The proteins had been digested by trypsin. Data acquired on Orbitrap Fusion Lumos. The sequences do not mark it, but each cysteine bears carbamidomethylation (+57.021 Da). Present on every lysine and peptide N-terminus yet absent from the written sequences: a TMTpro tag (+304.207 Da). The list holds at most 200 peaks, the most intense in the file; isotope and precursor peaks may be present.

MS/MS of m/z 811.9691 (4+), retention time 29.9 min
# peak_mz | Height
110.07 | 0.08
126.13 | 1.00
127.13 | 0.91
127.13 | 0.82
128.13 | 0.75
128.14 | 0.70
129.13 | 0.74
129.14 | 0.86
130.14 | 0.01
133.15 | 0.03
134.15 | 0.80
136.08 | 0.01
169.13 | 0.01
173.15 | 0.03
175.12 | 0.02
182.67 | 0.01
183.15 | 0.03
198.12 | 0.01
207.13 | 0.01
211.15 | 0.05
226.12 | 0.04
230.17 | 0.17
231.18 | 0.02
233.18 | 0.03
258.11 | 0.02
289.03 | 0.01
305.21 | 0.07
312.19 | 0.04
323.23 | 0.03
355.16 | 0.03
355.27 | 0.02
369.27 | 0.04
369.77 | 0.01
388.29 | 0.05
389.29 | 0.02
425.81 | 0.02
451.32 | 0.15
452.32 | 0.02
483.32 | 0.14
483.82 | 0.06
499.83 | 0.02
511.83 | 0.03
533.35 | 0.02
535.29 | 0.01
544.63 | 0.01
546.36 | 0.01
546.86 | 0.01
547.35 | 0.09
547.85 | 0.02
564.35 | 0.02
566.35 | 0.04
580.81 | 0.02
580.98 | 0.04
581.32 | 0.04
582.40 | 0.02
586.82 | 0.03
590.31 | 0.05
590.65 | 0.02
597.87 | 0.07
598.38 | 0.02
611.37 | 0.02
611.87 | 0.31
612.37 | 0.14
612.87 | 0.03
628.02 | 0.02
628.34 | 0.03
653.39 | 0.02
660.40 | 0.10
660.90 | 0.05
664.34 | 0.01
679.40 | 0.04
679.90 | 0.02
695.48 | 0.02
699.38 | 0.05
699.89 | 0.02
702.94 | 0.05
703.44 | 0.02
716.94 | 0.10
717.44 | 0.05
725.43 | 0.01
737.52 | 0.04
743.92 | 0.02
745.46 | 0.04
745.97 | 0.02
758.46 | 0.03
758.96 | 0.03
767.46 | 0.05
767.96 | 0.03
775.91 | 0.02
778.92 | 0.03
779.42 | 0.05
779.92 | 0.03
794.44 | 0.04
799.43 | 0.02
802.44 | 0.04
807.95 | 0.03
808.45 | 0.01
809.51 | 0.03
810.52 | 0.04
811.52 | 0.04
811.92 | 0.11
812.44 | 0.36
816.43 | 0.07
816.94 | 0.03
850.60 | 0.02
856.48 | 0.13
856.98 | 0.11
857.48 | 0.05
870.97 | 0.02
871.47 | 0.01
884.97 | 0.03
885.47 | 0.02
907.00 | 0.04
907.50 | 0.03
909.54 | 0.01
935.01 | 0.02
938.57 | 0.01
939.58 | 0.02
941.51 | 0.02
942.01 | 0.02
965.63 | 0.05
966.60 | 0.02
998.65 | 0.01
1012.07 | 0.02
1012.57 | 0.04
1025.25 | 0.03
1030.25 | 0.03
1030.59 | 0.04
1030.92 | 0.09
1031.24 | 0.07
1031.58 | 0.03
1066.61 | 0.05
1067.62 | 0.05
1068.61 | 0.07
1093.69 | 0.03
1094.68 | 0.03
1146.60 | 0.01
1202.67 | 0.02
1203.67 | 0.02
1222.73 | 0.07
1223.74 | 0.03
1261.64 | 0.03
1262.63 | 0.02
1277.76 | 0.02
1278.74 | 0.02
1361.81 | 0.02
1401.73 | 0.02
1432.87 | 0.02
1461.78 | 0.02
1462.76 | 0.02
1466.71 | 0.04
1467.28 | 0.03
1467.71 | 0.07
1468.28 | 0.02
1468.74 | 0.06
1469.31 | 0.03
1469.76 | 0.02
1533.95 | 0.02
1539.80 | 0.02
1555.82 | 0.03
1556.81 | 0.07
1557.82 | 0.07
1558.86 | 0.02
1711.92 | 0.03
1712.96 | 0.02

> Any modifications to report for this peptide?
None to report.

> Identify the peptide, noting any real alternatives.
KIDGAEPLTPQETEEKDK (firm, 99%)

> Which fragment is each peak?
126.13 = reporter; 127.13 = reporter; 127.13 = reporter; 128.13 = reporter; 128.14 = reporter; 129.13 = reporter; 129.14 = reporter; 130.14 = reporter; 133.15 = reporter; 134.15 = reporter; 183.15 = internal PL-28; 198.12 = internal PQ-28; 211.15 = internal PL; 226.12 = internal PQ; 305.21 = intact tag; 312.19 = internal PLT; 355.16 = internal PQE; 369.27 = b1^2; 369.77 = b1^2 M+1; 425.81 = b2^2; 451.32 = y1; 452.32 = y1 M+1; 483.32 = b3^2; 483.82 = b3^2 M+1; 499.83 = y3^2; 511.83 = b4^2; 547.35 = b5^2; 547.85 = b5^2 M+1; 564.35 = y4^2; 566.35 = y2; 611.87 = b6^2; 612.37 = b6^2 M+1; 612.87 = b6^2 M+2; 660.40 = b7^2; 660.90 = b7^2 M+1; 679.40 = y6^2; 679.90 = y6^2 M+1; 716.94 = b8^2; 717.44 = b8^2 M+1; 737.52 = b1; 743.92 = y7^2; 758.46 = b9-18^2; 758.96 = b9-17^2; 767.46 = b9^2; 767.96 = b9^2 M+1; 799.43 = y8-17^2; 807.95 = y8^2; 850.60 = b2; 856.48 = y9^2; 856.98 = y9^2 M+1; 857.48 = y9^2 M+2; 907.00 = y10^2; 907.50 = y10^2 M+1; 965.63 = b3; 998.65 = y3; 1012.07 = y12^2; 1012.57 = y12^2 M+1; 1093.69 = b5; 1222.73 = b6; 1223.74 = b6 M+1; 1432.87 = b8

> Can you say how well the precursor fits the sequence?
m/z (calc) = 811.9659; error = +4.0 ppm.